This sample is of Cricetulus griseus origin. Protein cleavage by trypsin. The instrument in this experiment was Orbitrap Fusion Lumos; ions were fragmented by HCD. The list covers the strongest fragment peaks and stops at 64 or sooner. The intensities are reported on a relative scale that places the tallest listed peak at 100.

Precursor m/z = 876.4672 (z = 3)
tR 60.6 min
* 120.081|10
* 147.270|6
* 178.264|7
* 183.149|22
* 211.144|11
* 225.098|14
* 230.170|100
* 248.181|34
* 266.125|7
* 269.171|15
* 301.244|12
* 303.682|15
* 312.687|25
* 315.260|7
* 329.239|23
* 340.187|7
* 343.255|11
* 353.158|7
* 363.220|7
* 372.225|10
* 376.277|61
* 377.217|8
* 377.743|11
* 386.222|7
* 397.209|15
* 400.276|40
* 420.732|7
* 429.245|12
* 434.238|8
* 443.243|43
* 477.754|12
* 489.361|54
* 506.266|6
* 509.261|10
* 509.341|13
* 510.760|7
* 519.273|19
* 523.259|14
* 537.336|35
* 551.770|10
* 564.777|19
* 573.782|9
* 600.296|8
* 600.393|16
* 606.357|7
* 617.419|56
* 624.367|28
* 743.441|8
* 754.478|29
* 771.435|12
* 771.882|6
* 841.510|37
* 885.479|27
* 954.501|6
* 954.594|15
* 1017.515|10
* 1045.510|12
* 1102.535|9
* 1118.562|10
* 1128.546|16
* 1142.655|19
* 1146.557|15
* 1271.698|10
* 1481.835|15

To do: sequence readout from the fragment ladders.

For the precursor at m/z 876.4672 in charge state 3+, the neutral mass is 2626.380 Da.

Reading from the C-terminal end, the y series starts at water plus a proton (19.018):
y1 376.277: +357.259 = K(+229.16)
y2 489.361: +113.084 = L/I
y3 617.419: +128.058 = Q
y4 754.478: +137.059 = H
y5 841.510: +87.032 = S
y6 954.594: +113.084 = L/I
y8 1142.655: +188.061 = a gap (could be G + M, or S + T, in either order)
y9 1271.698: +129.043 = E
y11 1481.835: +210.137 = a gap (could be L/I + P, in either order)
The last y ion falls 1145.55 short of MH+, which corresponds to a gap of unknown composition

Reading the b ions from the N-terminus, with a proton (1.007) as the start:
b1 329.239: +328.232 = V with the terminal +229.16
b2 400.276: +71.037 = A
b3 537.336: +137.060 = H
b4 624.367: +87.031 = S
b5 771.435: +147.068 = F
b6 885.479: +114.044 = N
b7 1045.510: +160.031 = C(+57.02)
b8 1146.557: +101.047 = T

What the steps support is (tmt)-VAHSFNC(cam)T[gap 210.137]E[gap 188.061]LSHQLK(tmt); they leave the rest open. L = Leu or Ile.

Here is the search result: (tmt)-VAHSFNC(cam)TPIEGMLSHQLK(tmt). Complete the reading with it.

Gap 210.137 -> PI (210.137)
Gap 188.061 -> GM (188.062)
Its calculated mass is 2626.377 Da, and the precursor gives 2626.380.

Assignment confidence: 0.99
Fragment annotation:
- imm(F), 120.08
- internal PI-CO, 183.15
- internal PI, 211.14
- internal HS, 225.10
- whole tag, 230.17
- internal HQ, 266.13
- b3²⁺, 269.17
- a1, 301.24
- b4-H2O²⁺, 303.68
- b4²⁺, 312.69
- b1, 329.24
- internal PIE, 340.19
- internal SHQ, 353.16
- y1, 376.28
- b5-H2O²⁺, 377.22
- y4²⁺, 377.74
- b5²⁺, 386.22
- internal PIEG, 397.21
- b2, 400.28
- b6-H2O²⁺, 434.24
- b6²⁺, 443.24
- y2, 489.36
- a3, 509.34
- b7²⁺, 523.26
- b3, 537.34
- b8-H2O²⁺, 564.78
- b8²⁺, 573.78
- y3-NH3, 600.39
- b4-H2O, 606.36
- y3, 617.42
- b4, 624.37
- a5, 743.44
- y4, 754.48
- b5, 771.44
- b12²⁺, 771.88
- y5, 841.51
- b6, 885.48
- y6, 954.59
- a7, 1017.52
- b7, 1045.51
- a8, 1118.56
- b8-H2O, 1128.55
- y8, 1142.66
- b8, 1146.56
- y9, 1271.70
- y11, 1481.84